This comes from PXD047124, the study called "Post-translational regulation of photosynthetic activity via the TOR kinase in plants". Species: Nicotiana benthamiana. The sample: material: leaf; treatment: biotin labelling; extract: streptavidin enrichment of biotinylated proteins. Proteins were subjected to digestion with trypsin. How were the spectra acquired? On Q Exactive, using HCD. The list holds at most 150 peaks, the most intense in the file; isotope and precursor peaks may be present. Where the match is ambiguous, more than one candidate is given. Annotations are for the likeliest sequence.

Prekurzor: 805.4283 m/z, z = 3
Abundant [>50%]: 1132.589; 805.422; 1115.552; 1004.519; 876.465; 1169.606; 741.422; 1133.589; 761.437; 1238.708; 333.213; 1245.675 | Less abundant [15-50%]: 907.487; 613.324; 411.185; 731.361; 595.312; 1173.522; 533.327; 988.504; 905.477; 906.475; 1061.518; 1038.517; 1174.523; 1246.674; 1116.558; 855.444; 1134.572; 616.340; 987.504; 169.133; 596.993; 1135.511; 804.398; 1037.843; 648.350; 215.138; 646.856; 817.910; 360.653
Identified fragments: y4-NH3 2+ 215.138, y3 333.213, b4-H2O 411.185, y5 533.327, b6-H2O 595.312, b6 613.324, y6 648.350, y7 761.437, parent 3+ 805.422, b8 855.444, y8 876.465, y9-NH3 987.504, y9-NH3 13C 988.504, y9 1004.519, b10-H2O 1038.517, y10-NH3 1115.552, y10-NH3 13C 1116.558, y10 1132.589, y10 13C 1133.589, b11 1169.606, y11 1245.675, y11 13C 1246.674
Matches: {"EALDLALESNLIQQDLDSISVK": 0.90}
Modifications: none | Elemental formula: C104H176N26O39 | Explained intensity: 63% | Backbone bonds with an ion: 10 of 21 | Neutral mass: 2413.263 Da